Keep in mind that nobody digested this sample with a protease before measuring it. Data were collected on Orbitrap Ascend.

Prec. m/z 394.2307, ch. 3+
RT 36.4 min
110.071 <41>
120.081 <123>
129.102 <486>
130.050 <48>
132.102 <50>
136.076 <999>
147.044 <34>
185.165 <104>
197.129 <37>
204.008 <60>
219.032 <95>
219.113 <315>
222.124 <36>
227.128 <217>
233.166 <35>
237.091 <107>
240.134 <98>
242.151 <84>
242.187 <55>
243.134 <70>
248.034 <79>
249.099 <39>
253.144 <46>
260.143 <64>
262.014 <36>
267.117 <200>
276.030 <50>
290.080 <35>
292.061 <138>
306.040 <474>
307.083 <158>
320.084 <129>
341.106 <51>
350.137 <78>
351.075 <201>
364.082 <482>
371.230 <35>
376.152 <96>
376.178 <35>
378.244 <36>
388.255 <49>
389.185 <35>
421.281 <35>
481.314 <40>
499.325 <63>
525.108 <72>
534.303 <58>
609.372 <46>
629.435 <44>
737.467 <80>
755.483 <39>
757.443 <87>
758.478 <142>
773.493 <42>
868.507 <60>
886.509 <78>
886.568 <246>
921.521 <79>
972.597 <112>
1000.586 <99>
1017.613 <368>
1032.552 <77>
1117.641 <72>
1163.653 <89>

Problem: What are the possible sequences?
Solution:
1. YMKEKLKQL	secure

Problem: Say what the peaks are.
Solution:
- 136.076: immonium Y
- 1017.613: y8
- 886.568: y7
- 267.117: a2
- 758.478: y6
- 1000.586: y8-17
- 242.151: y2-18
- 921.521: b7
- 1032.552: b8-17
- 243.134: y2-17
- 499.325: internal-KEKL
- 132.102: y1
- 388.255: y3
- 629.435: y5
- 371.230: y3-17
- 389.185: internal-MKE

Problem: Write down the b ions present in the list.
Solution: b7.

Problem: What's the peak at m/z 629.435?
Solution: What appears at m/z 629.435 is y5, namely the last 5 residues (KLKQL), charge 1+.

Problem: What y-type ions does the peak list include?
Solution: y1, y3, y5, y6, y7 and y8.

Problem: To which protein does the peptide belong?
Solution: General vesicular transport factor p115 (USO1, O60763), residues 559 to 567.